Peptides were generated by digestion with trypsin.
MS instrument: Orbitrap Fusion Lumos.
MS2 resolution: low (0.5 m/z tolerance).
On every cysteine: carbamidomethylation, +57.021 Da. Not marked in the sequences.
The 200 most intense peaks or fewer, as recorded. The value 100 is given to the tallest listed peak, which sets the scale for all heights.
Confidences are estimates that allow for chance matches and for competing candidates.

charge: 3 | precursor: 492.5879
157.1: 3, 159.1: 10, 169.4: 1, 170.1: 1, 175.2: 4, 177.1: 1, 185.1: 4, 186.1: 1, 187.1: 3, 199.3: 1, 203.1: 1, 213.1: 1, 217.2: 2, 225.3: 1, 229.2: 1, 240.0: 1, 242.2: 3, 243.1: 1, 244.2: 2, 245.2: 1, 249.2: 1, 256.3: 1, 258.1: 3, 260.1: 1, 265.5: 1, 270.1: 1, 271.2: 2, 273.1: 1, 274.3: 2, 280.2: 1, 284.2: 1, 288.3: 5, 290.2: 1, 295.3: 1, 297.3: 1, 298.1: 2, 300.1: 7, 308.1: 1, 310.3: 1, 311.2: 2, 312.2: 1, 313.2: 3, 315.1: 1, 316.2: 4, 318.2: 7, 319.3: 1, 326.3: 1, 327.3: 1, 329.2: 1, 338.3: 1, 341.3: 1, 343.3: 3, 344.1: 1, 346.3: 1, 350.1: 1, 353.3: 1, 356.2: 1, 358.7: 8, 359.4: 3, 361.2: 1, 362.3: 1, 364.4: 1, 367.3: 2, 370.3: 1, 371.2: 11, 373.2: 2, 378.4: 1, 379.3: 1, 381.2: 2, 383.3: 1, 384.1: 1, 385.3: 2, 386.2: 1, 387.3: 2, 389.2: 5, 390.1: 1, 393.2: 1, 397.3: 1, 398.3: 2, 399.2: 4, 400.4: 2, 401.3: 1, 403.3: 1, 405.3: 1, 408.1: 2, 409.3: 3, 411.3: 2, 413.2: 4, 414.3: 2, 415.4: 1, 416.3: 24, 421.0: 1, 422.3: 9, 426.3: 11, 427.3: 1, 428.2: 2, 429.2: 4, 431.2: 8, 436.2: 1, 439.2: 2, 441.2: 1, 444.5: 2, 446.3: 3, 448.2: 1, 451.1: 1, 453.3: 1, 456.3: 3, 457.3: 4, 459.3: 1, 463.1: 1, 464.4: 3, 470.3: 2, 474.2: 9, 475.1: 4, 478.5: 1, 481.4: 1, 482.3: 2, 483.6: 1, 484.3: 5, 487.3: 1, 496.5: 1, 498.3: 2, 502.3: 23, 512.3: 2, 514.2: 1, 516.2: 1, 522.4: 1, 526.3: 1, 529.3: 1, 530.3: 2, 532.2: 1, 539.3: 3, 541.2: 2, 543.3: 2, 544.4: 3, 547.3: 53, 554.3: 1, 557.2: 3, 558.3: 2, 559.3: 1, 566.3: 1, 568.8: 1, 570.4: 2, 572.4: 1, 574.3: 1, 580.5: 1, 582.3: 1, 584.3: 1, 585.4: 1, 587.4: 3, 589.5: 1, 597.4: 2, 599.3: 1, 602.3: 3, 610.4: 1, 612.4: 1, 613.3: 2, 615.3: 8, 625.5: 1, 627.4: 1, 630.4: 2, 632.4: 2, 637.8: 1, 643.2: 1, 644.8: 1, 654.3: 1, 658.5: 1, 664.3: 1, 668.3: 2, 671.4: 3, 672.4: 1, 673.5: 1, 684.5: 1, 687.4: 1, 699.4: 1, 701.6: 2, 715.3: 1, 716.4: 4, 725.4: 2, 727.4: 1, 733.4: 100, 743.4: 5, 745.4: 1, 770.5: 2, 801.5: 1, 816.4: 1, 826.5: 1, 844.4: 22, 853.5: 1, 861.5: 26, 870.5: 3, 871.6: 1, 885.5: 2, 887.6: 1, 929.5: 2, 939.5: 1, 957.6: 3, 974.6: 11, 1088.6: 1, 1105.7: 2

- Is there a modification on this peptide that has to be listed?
  None.

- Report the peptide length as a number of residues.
  Residues: 12.

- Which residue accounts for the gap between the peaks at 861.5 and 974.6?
  The step is 113.1; leucine or isoleucine (L/I) has residue mass 113.1 and matches it.

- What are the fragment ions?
  175.2,y1
288.3,y2
416.3,y3
547.3,y4
733.4,y5
367.3,y5 2+
861.5,y6
431.2,y6 2+
974.6,y7
185.1,b2
300.1,b3
371.2,b4
502.3,b5
615.3,b6
743.4,b7
271.2,y2-NH3
399.2,y3-NH3
530.3,y4-NH3
716.4,y5-NH3
844.4,y6-NH3
422.3,y6-H2O 2+
484.3,b5-H2O
343.3,a4
474.2,a5
159.1,imm(W)

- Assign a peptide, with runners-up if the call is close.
  LADAMLQWMQLR
Estimated probability: 99%

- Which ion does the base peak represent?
  For m/z 733.4, the assignment is y5: the last 5 residues (WMQLR), charge 1+.

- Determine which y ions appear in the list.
  y1, y2, y3, y4, y5, y6 and y7.

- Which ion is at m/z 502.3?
  m/z: 502.3 | Ion: b5 | Description: the first 5 residues (LADAM), charge 1+